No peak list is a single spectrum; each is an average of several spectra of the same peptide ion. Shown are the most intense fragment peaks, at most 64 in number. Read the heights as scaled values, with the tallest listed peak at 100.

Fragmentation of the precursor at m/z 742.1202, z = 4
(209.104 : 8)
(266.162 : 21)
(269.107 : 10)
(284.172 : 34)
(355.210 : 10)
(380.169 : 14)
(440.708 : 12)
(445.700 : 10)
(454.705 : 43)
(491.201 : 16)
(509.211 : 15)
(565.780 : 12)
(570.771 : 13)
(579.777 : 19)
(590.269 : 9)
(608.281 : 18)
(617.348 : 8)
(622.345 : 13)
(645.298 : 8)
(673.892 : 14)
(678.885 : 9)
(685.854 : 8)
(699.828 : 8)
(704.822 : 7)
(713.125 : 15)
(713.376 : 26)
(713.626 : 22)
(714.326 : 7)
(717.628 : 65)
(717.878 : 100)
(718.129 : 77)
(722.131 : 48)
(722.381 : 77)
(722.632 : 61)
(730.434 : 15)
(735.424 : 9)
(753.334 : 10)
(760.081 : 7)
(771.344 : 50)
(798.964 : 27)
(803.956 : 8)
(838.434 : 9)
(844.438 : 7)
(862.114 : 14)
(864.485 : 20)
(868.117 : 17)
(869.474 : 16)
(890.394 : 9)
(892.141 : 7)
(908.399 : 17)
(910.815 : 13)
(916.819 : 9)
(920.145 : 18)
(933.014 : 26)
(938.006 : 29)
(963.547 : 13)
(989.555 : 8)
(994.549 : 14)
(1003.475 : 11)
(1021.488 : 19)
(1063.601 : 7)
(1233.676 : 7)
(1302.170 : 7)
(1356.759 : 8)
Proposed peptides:
1. HGGQEVYHIH(ph)MHLLGGRPLGPMLAHK, firm
PTMs: phosphorylation on H10 | Formula: C129H202N41O34PS2 | Theoretical neutral mass: 2964.4517 Da | Matched intensity: 51% | Taxon: Escherichia coli
What each peak is: y2-H2O 266.162, y2 284.172, y3 355.210, b4 380.169, b8-H2O(2+) 445.700, b8(2+) 454.705, b5-H2O 491.201, b5 509.211, b6-H2O 590.269, b6 608.281, y12(2+) 617.348, y13(2+) 673.892, p-H3PO4(4+) 717.628, p-H3PO4(4+) 13C 717.878, p-H3PO4(4+) 13C2 718.129, y14(2+) 730.434, b7-H2O 753.334, b7 771.344, y15(2+) 798.964, y16(2+) 864.485, b8-H2O 890.394, b8 908.399, y9 963.547, b9-H2O 1003.475, b9 1021.488

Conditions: The biological material was derived from Escherichia coli. Fragmentation method: HCD.